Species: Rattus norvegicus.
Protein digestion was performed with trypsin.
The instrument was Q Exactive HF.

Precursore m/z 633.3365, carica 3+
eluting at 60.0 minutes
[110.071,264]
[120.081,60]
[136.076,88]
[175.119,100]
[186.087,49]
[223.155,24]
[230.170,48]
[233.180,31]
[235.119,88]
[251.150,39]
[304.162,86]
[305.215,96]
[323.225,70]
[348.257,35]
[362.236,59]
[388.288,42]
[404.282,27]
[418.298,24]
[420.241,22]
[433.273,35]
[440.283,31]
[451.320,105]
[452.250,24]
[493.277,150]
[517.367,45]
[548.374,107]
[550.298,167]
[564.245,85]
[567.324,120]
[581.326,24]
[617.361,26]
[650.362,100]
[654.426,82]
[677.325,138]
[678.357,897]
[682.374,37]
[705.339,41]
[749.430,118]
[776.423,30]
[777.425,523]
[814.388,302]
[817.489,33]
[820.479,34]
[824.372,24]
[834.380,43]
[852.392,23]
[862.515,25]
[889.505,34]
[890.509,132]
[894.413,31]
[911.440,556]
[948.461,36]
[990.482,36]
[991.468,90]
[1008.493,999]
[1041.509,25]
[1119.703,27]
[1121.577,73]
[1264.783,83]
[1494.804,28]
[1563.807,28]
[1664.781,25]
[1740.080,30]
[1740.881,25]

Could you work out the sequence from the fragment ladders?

Charge 3+ and m/z 633.3365 put the neutral mass of the precursor at 1896.988 Da.

For the y series, read from the C-terminus and start from water plus a proton (19.018):
y1 175.119: +156.101 = R
y2 304.162: +129.043 = E
y4 564.245: +260.083 = a gap (could be E + M, in either order)
y5 677.325: +113.080 = L/I
y6 814.388: +137.063 = H
y7 911.440: +97.052 = P
y8 1008.493: +97.053 = P
y9 1121.577: +113.084 = L/I
Beyond the last y ion, up to the whole peptide (MH+): 776.42 = a gap (residues unknown)

b-ion series, N-terminus onward, starting at 1.007 (a proton):
b1 362.236: +361.229 = G with the terminal +304.21
b2 493.277: +131.041 = M
b3 550.298: +57.021 = G
b4 678.357: +128.059 = Q
b5 777.425: +99.068 = V
b6 890.509: +113.084 = L/I

Putting the steps together: [+304.2071]-GMGQVLPPHL[260.083 Da]ER. This is not a full sequence. Read L as L or I.

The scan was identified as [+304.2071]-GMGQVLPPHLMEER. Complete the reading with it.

Gap 260.083 -> ME (260.083)
Total: 1896.987 Da calculated, 1896.988 Da from the precursor.

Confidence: 99%
Identified fragments:
y1	175.119
y2	304.162
y4	564.245
y5	677.325
y6	814.388
y7	911.440
y8	1008.493
y9	1121.577
b1	362.236
b2	493.277
b3	550.298
b4	678.357
b5	777.425
b6	890.509
y7-NH3	894.413
y8-H2O	990.482
y8-NH3	991.468
a4	650.362
a5	749.430
a6	862.515
GQ internal	186.087
HL-CO internal	223.155
PH internal	235.119
HL internal	251.150
PPHLME internal	705.339
imm(H)	110.071
cleaved tag	305.215